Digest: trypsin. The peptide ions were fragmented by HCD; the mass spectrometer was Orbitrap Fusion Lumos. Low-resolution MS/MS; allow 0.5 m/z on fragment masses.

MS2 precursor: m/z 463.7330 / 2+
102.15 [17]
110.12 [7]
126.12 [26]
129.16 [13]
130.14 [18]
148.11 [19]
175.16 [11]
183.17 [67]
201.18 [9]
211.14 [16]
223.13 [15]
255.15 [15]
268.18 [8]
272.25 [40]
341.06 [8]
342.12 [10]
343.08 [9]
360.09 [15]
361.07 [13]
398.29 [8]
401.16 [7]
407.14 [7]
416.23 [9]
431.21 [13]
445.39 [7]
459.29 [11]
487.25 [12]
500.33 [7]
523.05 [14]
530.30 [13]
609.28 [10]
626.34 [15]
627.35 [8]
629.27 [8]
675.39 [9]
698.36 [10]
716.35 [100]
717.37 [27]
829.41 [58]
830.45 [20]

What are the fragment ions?
175.16 y1 +R, 272.25 y2 +P, 401.16 y3 +E, 530.30 y4 +E, 716.35 y6 +GE, 829.41 y7 +L, 211.14 b2 +PL, 268.18 b3 +G, 255.15 y2-NH3, 698.36 y6-H2O, 183.17 a2, 717.37 y6 M+1, 830.45 y7 M+1

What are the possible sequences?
{"PLGEEEPR": 0.99}

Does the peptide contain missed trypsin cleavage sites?
Zero missed sites.